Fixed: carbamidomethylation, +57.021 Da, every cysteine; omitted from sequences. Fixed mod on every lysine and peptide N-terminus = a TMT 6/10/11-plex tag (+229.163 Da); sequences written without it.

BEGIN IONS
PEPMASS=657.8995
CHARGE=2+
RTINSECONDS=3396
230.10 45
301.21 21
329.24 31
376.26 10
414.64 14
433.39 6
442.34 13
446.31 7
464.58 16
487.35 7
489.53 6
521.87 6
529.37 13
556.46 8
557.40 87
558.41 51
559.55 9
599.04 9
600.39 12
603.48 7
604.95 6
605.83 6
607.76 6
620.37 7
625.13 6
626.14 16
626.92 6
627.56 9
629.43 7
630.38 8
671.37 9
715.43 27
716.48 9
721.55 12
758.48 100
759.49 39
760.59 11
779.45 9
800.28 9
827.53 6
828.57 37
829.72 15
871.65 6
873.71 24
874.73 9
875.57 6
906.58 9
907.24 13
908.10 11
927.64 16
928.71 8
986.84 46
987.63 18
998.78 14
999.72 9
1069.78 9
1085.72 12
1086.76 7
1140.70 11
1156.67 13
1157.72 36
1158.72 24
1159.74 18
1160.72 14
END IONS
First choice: VLDSALVAAAR
Conf.: 0.99
Could also be: -
Modified residues: only the fixed ones | Matched intensity: 48% | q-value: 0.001
Matched peaks:
* 487.35 = y5
* 600.39 = y6
* 671.37 = y7
* 758.48 = y8
* 986.84 = y10
* 329.24 = b1
* 442.34 = b2
* 557.40 = b3
* 715.43 = b5
* 828.57 = b6
* 927.64 = b7
* 998.78 = b8
* 1069.78 = b9
* 1140.70 = b10
* 529.37 = a3
* 716.48 = b5 isotope
* 759.49 = y8 isotope
* 829.72 = b6 isotope
* 928.71 = b7 isotope
* 999.72 = b8 isotope

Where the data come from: The sample is from Pelagomonas calceolata. Conditions of this sample: strain: CCMP1756; material: cells; medium: Aquil synthetic seawater; mixed conditions: iron replete, deplete and resupply at high and low light, day and night, plus pooled reference; fraction: 3. Protease: trypsin. The measurements used LTQ Orbitrap Velos as the mass spectrometer and CID for fragmentation. Expect fragment mass errors of up to 0.5 m/z.